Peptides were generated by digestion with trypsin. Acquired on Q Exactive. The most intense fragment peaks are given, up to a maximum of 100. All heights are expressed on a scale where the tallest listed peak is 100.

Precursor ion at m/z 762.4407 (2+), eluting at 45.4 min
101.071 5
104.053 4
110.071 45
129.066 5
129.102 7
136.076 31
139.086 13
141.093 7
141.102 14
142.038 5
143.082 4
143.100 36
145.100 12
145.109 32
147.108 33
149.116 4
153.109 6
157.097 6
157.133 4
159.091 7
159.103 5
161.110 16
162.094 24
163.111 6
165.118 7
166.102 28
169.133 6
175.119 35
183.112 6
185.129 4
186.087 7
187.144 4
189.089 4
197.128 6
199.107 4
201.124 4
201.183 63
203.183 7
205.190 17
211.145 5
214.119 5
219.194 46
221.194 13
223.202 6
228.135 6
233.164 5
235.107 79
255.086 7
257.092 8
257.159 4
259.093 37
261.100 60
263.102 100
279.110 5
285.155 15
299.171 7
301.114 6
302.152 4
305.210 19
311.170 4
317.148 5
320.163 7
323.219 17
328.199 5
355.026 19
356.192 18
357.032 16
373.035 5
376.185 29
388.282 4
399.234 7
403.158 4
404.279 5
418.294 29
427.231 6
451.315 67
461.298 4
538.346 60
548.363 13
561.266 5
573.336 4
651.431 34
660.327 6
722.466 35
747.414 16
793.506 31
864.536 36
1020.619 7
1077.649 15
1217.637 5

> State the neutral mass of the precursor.
1522.867 Da, where the mass equals 2 times (m/z − 1.00728).

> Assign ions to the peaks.
186.087 is internal AGG, 214.119 is internal GGV, 228.135 is internal GVA, 235.107 is a(2), 263.102 is b(2), 285.155 is internal AGGV, 299.171 is internal LAGG, 305.210 is tag ion, 376.185 is b(3), 451.315 is y(1), 538.346 is y(2), 561.266 is b(6), 651.431 is y(3), 660.327 is b(7), 722.466 is y(4), 793.506 is y(5), 864.536 is y(6), 1020.619 is y(8), 1077.649 is y(9)

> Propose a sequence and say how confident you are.
- DFLAGGVAAAISK[iTRAQ8plex] (prob. 99%)

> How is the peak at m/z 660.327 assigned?
m/z 660.327 is identified as b(7), representing the first 7 residues (DFLAGGV), charge 1+.

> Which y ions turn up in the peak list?
y1, y2, y3, y4, y5, y6, y8 and y9.

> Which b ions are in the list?
b2, b3, b6 and b7.

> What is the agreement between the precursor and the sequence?
Calc. m/z 762.4404, error +0.4 ppm.